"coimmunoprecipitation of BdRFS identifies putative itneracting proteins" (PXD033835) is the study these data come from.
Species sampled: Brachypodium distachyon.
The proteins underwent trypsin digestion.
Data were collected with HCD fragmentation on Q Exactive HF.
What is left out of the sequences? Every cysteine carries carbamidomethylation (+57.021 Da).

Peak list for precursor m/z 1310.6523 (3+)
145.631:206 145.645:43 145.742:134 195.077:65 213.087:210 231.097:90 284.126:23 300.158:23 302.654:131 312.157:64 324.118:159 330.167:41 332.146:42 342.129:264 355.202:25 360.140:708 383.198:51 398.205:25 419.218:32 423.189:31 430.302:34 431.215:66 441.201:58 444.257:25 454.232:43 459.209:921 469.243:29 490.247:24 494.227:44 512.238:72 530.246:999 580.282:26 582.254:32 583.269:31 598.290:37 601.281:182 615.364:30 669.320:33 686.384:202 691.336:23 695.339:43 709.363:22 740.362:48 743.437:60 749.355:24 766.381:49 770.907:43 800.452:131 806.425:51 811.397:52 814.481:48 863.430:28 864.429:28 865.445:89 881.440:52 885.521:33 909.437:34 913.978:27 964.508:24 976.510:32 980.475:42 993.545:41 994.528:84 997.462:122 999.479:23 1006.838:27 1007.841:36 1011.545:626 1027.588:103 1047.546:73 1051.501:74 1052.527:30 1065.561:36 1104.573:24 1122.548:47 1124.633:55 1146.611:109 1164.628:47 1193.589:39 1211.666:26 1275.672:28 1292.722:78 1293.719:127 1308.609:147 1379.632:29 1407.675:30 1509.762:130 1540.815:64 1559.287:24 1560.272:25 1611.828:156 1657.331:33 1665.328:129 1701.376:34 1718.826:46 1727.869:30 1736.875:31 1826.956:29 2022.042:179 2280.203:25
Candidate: [Acetyl]-STEVAAPDVPATQAEAAAADPVVDAPEATDAAAKPAKENK
How sure: highly likely, 90%
Mods: acetylation on the N-terminus
Elemental formula: C167H269N45O64
Explained intensity: 62%
Backbone bonds with an ion: 15 of 39
Species: Brachypodium distachyon
Observed mass: 3928.935 Da
Ions assigned: 213.09 -> b2-H2O+; 231.10 -> b2+; 284.13 -> int APD; 300.16 -> int EVA; 312.16 -> int PDV; 330.17 -> int TEV; 332.15 -> a3+; 342.13 -> b3-H2O+; 360.14 -> b3+; 398.21 -> int PATQ; 431.22 -> a4+; 441.20 -> b4-H2O+; 459.21 -> b4+; 469.24 -> int PATQA; 512.24 -> b5-H2O+; 530.25 -> b5+; 583.27 -> b6-H2O+; 601.28 -> b6+; 686.38 -> y6+; 770.91 -> y15++; 806.43 -> y16++; 814.48 -> y7+; 885.52 -> y8+; 1011.55 -> y20++; 1027.59 -> y10+; 1104.57 -> y22++; 1509.76 -> y31++; 1540.82 -> y15+; 1559.29 -> y32++; 1611.83 -> y16+; 1665.33 -> y34++; 1727.87 -> y36-NH3++; 2022.04 -> y20+